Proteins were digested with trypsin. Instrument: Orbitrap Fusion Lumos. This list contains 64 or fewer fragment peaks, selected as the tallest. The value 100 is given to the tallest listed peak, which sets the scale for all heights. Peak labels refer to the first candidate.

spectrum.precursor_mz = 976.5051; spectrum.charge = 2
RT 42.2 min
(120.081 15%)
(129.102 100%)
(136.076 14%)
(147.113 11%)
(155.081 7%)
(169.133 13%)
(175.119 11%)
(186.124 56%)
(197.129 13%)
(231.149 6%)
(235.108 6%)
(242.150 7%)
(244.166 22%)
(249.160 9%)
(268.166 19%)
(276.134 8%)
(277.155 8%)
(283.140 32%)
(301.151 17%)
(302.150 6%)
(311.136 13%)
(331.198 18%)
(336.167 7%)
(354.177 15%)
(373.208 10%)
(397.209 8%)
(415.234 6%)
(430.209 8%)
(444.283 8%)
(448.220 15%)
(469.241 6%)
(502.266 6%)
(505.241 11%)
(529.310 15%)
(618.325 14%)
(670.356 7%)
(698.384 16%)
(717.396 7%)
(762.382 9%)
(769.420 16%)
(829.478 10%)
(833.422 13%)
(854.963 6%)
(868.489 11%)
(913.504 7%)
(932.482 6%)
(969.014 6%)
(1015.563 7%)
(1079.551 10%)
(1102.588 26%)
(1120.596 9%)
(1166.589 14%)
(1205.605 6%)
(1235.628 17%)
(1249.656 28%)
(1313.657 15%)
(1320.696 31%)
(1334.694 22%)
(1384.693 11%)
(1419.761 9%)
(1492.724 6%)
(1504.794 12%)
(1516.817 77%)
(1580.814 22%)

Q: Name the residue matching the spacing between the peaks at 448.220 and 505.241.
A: The difference is 57.021, which corresponds to glycine (G), residue mass 57.021.

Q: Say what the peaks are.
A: y1 +K 147.113 | y2 +P 244.166 | y3 +S 331.198 | y4 +L 444.283 | y8 829.478 | y10 +YQ 1120.596 | y11 +D 1235.628 | y12 +V 1334.694 | y14 +GI 1504.794 | b3 +DGK 301.151 | b4 +F 448.220 | b5 +G 505.241 | b6 +I 618.325 | b7 +V 717.396 | y1-H2O 129.102 | y10-H2O 1102.588 | b3-H2O 283.140 | b4-H2O 430.209 | immonium F 120.081 | immonium Y 136.076

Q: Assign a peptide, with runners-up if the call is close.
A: DGKFGIVDYQGNTILSPK, probability 0.99

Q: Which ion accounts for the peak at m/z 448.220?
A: m/z 448.220 is assigned as b4, that is, the first 4 residues (DGKF), charge 1+.

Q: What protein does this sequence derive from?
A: WG repeat-containing protein (CLI71_10025, A0A1P8JKW7), residues 130 to 147; number of other genes with the same peptide: 5.

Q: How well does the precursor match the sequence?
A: With a calculated m/z of 976.5098, the error comes to -4.8 ppm.